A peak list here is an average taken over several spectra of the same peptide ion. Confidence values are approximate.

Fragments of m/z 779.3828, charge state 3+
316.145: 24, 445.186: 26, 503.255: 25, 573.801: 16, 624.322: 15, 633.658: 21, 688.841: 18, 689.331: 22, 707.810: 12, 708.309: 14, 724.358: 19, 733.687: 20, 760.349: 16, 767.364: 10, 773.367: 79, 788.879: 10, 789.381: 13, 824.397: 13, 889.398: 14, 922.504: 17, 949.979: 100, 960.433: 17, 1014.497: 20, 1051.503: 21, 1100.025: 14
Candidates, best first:
1) HPNILSFLHSTEAEAADGPAMK 90%
Elemental formula: C102H158N28O33S | Calculated monoisotopic mass: 2335.1267 Da | Matched intensity: 65% | Order not shown by the fragments: N3-L8, H9-S10, A16-D17, G18-K22
Ion assignments: 503.255 [y5], 573.801 [b10^2+], 624.322 [b11^2+], 688.841 [b12^2+], 689.331 [b12^2+ 13C], 707.810 [y14^2+], 708.309 [y14^2+ 13C], 724.358 [b13^2+], 733.687 [y21^3+], 760.349 [y8], 773.367 [parent-18^3+], 788.879 [b14^2+], 789.381 [b14^2+ 13C], 824.397 [b15^2+], 889.398 [y9], 922.504 [b8], 960.433 [y10], 1051.503 [y20^2+], 1100.025 [y21^2+]

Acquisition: Biological source: Zea mays. The experiment used CID for fragmentation.